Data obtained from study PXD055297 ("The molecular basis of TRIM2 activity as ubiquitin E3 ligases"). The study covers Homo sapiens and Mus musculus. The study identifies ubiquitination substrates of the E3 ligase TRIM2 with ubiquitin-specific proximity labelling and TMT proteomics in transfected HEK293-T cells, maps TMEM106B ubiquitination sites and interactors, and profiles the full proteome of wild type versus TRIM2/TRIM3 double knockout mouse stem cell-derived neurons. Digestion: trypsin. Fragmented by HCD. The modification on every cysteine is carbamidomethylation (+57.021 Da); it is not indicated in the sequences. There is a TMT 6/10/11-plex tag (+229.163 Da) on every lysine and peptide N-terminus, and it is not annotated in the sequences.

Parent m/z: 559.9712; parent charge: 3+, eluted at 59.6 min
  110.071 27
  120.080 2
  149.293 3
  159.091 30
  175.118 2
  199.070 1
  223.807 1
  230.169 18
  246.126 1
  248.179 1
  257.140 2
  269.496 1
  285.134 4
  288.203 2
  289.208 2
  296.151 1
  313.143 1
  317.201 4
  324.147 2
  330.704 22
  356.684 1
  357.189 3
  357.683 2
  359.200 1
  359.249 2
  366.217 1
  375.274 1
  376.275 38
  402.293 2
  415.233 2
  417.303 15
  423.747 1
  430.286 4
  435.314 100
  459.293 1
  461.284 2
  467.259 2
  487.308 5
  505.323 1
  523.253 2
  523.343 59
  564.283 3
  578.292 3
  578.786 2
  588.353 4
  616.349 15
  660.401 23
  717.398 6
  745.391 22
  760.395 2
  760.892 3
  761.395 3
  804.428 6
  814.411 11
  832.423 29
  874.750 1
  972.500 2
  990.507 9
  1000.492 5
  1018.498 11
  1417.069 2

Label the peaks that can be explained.
y1 at 376.275, y2 at 523.343, y3 at 660.401, y3(2+) at 330.704, y4(2+) at 423.747, y5(2+) at 467.259, b1 at 317.201, b2 at 430.286, b3 at 487.308, b4 at 616.349, b5 at 745.391, b6 at 832.423, b7 at 1018.498, y1-NH3 at 359.249, y4-NH3(2+) at 415.233, b6-H2O at 814.411, b7-H2O at 1000.492, a1 at 289.208, a2 at 402.293, a4 at 588.353, a5 at 717.398, a6 at 804.428, a7 at 990.507, internal-HF-CO at 257.140, internal-HF at 285.134, internal-WH-CO at 296.151, internal-WH at 324.147, Imm-H at 110.071, Imm-F at 120.080, Imm-W at 159.091, intact tag at 230.169

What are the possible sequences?
SLGEESWHFK
Chance of being right: 99%
Alternatives: nothing close

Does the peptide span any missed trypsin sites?
Missed cleavages: none.

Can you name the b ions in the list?
b1, b2, b3, b4, b5, b6 and b7.